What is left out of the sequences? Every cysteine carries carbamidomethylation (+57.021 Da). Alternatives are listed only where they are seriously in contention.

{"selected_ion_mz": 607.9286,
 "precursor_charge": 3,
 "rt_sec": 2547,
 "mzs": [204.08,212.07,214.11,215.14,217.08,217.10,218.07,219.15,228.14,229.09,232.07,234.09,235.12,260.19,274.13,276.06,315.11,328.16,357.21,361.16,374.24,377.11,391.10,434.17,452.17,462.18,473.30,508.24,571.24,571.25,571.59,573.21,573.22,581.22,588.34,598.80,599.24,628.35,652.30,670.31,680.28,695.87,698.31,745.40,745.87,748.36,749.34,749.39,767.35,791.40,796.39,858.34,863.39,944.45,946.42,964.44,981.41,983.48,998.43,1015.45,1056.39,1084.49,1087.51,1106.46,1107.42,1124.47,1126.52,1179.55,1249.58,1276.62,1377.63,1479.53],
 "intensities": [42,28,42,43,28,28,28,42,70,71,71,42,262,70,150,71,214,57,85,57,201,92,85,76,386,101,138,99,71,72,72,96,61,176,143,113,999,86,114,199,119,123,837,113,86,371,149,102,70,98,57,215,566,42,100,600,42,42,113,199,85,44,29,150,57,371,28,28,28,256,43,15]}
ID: HPGCFVCTDCDVNLK, probability 99%
PTMs: only the fixed ones
Formula: C75H116N22O25S3
Theoretical neutral mass: 1820.7644 Da
Mass error: -0.2 ppm
Share of listed intensity explained: 68%
Cleavages seen: 10 of 14
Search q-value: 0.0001
Neutral mass: 1820.764 Da
Residues whose order the peaks leave open: H1-P2, G3-C4, N13-K15
Peak identities:
y(3): 374.24
y(4): 473.30
y(5): 588.34
y(6): 748.36
y(7): 863.39
y(8): 964.44
y(9): 1124.47
b(2): 235.12
b(4): 452.17
b(5): 599.24
b(6): 698.31
b(7): 858.34
y(3)-NH3: 357.21
y(8)-H2O: 946.42
y(9)-H2O: 1106.46
b(3)-H2O: 274.13
b(5)-H2O: 581.22
b(6)-H2O: 680.28
b(9)-H2O: 1056.39
a(5): 571.25
a(6): 670.31
NL internal: 228.14
DC internal: 276.06
PGC internal: 315.11
VCT internal: 361.16
CTD internal: 377.11
PGCF internal: 462.18

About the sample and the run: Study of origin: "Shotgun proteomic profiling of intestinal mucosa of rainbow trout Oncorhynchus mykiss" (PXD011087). This sample is of Oncorhynchus mykiss origin. Sample details: material: posterior intestinal mucosa; treatment: mock exposure (sterile tryptic soya broth); time: 3 days post exposure; extract: FASP tryptic digest. Proteolytic enzyme: trypsin. The mass spectrometer used for acquisition was TripleTOF 5600.